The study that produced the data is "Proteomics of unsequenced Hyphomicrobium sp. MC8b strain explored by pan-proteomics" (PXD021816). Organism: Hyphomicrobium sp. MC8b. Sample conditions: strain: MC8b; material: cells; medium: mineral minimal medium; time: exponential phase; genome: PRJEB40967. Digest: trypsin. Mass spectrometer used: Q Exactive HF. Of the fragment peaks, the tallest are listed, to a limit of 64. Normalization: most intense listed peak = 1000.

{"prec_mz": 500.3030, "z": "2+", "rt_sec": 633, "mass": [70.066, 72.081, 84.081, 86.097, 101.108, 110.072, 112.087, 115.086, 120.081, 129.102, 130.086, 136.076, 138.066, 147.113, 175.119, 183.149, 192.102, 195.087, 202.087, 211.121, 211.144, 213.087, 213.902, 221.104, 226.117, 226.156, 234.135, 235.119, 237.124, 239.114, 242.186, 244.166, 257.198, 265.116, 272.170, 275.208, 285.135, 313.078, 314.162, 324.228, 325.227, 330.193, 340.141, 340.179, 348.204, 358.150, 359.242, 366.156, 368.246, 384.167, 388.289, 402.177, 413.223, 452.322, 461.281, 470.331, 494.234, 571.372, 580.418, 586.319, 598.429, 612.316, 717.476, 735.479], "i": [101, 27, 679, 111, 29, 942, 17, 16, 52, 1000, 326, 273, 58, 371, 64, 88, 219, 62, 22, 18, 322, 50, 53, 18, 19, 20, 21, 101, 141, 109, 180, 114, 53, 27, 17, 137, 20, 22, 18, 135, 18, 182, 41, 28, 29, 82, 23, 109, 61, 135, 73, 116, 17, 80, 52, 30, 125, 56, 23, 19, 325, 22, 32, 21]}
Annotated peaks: {"129.102": "y_1-18", "110.072": "immonium H", "84.081": "immonium K-17", "147.113": "y_1", "130.086": "y_1-17", "598.429": "y_5", "211.144": "int(PL)", "136.076": "immonium Y", "242.186": "int(LK)", "237.124": "a_2", "275.208": "y_2", "324.228": "int(PLL)", "384.167": "b_3-18", "402.177": "b_3", "86.097": "immonium L/I", "239.114": "int(TH)", "235.119": "int(HP)", "70.066": "immonium P", "183.149": "int(PL-28)", "452.322": "int(PLLK)", "388.289": "y_3", "368.246": "y_6^2+", "257.198": "y_2-18", "348.204": "int(HPL)", "101.108": "immonium K", "265.116": "b_2", "612.316": "b_5", "735.479": "y_6", "221.104": "int(TH-18)", "211.121": "int(TH-28)"}
Candidate sequences: {"YTHPLLKK": "95%"}
Formula: C48H78N12O11
Theoretical neutral mass: 998.5913 Da
Share of listed intensity explained: 78%
Bond coverage: 5 of 7
Order taken from the database: Y1-T2, P4-L5